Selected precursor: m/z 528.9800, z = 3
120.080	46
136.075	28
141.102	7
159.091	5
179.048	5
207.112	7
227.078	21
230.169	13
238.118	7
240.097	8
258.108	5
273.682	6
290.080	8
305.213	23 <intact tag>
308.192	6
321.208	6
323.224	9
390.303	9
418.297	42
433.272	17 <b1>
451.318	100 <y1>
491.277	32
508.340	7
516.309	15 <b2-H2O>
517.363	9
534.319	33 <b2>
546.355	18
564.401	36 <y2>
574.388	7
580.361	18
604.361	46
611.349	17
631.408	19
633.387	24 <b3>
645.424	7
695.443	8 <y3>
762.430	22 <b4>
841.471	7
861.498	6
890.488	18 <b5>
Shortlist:
#1 (tmtpro)-QTVEQMLK(tmtpro) (very high, 99%)
Mods: a TMTpro tag on the N-terminus and a TMTpro tag on K8
Calculated mass: 1583.9202 Da
Mass error: -1.3 ppm
Backbone bonds with an ion: 7 of 7
Stretches of unproven order: none

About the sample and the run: The digesting enzyme was trypsin. Acquisition was done on Orbitrap Exploris 480. Fragments with a clear isotope pattern were recalculated as singly charged ions.